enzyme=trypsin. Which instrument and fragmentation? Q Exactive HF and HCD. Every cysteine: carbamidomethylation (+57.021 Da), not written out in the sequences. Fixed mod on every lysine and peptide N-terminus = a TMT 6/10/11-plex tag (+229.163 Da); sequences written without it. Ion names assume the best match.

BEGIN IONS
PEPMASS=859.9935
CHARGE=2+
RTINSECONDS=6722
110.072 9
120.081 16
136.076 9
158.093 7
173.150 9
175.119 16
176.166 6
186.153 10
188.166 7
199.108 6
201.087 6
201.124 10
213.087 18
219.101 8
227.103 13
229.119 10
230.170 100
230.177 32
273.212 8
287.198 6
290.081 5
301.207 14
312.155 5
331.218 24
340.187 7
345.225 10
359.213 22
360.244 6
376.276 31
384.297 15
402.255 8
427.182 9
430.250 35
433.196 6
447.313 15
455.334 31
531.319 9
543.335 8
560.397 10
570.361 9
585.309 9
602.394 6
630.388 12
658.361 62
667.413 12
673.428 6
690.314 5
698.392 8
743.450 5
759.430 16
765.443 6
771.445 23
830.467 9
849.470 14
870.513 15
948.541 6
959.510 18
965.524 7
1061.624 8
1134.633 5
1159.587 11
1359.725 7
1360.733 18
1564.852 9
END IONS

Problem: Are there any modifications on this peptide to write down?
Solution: No, nothing to report.

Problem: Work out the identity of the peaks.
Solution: whole tag (230.17) | a1 (273.21) | b1 (301.21) | y1 (376.28) | a2 (402.26) | b2 (430.25) | y2 (447.31) | y7^2+ (531.32) | b3 (543.34) | y3 (560.40) | b4 (658.36) | a5 (743.45) | b5 (771.45) | y5 (849.47) | b6 (870.51) | y6 (948.54) | y7 (1061.62) | b8 (1159.59)

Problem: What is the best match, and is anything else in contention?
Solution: AEIDLVCELAK
Certainty: very strong
Competing matches: n/a
Probably co-isolated: EPELFQTVAEGLR [z=2] - y1 (175.12) | y3 (345.23) | b3 (585.31) | b4 (698.39) | y12 (1359.73)